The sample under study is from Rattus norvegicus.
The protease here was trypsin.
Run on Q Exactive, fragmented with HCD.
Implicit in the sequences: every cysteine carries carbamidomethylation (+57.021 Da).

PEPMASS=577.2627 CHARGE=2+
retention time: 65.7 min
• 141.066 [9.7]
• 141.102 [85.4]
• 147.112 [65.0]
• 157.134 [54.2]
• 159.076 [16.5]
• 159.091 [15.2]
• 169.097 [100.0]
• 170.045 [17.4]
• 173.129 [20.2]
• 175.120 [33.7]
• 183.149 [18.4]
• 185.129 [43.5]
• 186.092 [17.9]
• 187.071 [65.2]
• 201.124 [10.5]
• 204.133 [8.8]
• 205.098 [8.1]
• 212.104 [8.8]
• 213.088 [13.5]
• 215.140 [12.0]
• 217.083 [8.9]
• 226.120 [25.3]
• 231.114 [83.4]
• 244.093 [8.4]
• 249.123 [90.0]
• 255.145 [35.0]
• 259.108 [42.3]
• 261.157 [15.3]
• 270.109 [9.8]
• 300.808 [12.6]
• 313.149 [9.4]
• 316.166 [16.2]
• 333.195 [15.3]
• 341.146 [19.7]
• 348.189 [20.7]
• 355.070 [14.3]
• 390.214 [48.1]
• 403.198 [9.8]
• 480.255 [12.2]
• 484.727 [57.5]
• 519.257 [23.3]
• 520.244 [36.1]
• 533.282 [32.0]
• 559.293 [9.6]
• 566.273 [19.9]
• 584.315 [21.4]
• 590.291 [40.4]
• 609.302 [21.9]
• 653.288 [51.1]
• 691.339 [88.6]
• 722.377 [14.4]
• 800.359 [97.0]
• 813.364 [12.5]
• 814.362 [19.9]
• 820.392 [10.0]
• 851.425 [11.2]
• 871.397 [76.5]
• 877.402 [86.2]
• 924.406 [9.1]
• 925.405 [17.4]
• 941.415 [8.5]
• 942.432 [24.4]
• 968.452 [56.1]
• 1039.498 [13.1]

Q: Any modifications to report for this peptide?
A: Negative.

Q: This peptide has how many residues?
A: It contains 10 residues.

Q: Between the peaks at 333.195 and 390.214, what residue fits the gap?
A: The match is glycine (G): gap 57.019, residue mass 57.021.

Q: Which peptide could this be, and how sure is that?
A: EFGETAEGWK
Confidence in the match: confident, 99%

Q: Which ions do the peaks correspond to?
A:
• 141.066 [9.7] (unassigned)
• 141.102 [85.4] (unassigned)
• 147.112 [65.0] (y1)
• 157.134 [54.2] (unassigned)
• 159.076 [16.5] (unassigned)
• 159.091 [15.2] (W immonium)
• 169.097 [100.0] (unassigned)
• 170.045 [17.4] (unassigned)
• 173.129 [20.2] (unassigned)
• 175.120 [33.7] (unassigned)
• 183.149 [18.4] (unassigned)
• 185.129 [43.5] (unassigned)
• 186.092 [17.9] (unassigned)
• 187.071 [65.2] (unassigned)
• 201.124 [10.5] (unassigned)
• 204.133 [8.8] (unassigned)
• 205.098 [8.1] (unassigned)
• 212.104 [8.8] (unassigned)
• 213.088 [13.5] (unassigned)
• 215.140 [12.0] (unassigned)
• 217.083 [8.9] (unassigned)
• 226.120 [25.3] (unassigned)
• 231.114 [83.4] (unassigned)
• 244.093 [8.4] (unassigned)
• 249.123 [90.0] (a2)
• 255.145 [35.0] (unassigned)
• 259.108 [42.3] (b2-18)
• 261.157 [15.3] (unassigned)
• 270.109 [9.8] (unassigned)
• 300.808 [12.6] (unassigned)
• 313.149 [9.4] (unassigned)
• 316.166 [16.2] (y2-17)
• 333.195 [15.3] (y2)
• 341.146 [19.7] (unassigned)
• 348.189 [20.7] (unassigned)
• 355.070 [14.3] (unassigned)
• 390.214 [48.1] (y3)
• 403.198 [9.8] (unassigned)
• 480.255 [12.2] (unassigned)
• 484.727 [57.5] (unassigned)
• 519.257 [23.3] (y4)
• 520.244 [36.1] (unassigned)
• 533.282 [32.0] (unassigned)
• 559.293 [9.6] (unassigned)
• 566.273 [19.9] (unassigned)
• 584.315 [21.4] (unassigned)
• 590.291 [40.4] (y5)
• 609.302 [21.9] (unassigned)
• 653.288 [51.1] (unassigned)
• 691.339 [88.6] (y6)
• 722.377 [14.4] (unassigned)
• 800.359 [97.0] (unassigned)
• 813.364 [12.5] (unassigned)
• 814.362 [19.9] (unassigned)
• 820.392 [10.0] (y7)
• 851.425 [11.2] (unassigned)
• 871.397 [76.5] (unassigned)
• 877.402 [86.2] (y8)
• 924.406 [9.1] (unassigned)
• 925.405 [17.4] (unassigned)
• 941.415 [8.5] (unassigned)
• 942.432 [24.4] (unassigned)
• 968.452 [56.1] (unassigned)
• 1039.498 [13.1] (unassigned)

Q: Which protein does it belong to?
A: Nucleobindin-1 (Nucb1, Q63083), residues 324 to 333.

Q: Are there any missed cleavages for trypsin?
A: No.

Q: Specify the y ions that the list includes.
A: y1, y2, y3, y4, y5, y6, y7 and y8.

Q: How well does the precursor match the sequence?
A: The theoretical value, m/z 577.2617, yields a relative error of +1.8 ppm.